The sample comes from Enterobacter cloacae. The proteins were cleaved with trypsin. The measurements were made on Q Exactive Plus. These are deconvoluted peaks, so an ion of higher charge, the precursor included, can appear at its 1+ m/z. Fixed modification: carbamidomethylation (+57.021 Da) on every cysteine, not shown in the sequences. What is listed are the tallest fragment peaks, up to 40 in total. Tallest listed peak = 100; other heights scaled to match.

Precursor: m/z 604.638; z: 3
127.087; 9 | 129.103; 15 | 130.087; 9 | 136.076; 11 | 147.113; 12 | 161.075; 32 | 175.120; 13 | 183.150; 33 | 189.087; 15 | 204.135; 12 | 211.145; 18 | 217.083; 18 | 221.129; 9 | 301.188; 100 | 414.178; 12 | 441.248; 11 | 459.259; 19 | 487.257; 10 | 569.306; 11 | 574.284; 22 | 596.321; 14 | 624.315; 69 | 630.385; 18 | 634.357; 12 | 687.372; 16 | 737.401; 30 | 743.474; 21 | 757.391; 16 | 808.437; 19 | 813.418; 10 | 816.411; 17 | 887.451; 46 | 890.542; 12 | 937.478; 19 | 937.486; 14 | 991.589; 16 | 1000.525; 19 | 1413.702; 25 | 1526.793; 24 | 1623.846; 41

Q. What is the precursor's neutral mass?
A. M = (m/z − 1.00728) × 3 = 1810.892 Da.

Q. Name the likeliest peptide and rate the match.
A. GMPLFEHIAELN(+0.98)GTPGK (confidence 0.99)

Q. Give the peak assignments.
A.
m/z 147.113: y1
m/z 204.135: y2
m/z 301.188: y3
m/z 459.259: y5
m/z 574.284: y6
m/z 687.372: y7
m/z 816.411: y8
m/z 887.451: y9
m/z 1000.525: y10
m/z 569.306: y11++
m/z 1413.702: y13
m/z 1526.793: y14
m/z 1623.846: y15
m/z 129.103: y1-H2O
m/z 130.087: y1-NH3
m/z 441.248: y5-H2O
m/z 221.129: y5-H2O++
m/z 161.075: a2
m/z 183.150: internal PL-CO
m/z 211.145: internal PL
m/z 414.178: internal FEH
m/z 487.257: internal PLFE
m/z 624.315: internal PLFEH
m/z 737.401: internal PLFEHI

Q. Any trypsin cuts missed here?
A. No.

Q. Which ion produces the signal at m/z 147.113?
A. The peak at m/z 147.113 is y1: the last residue (K), charge 1+.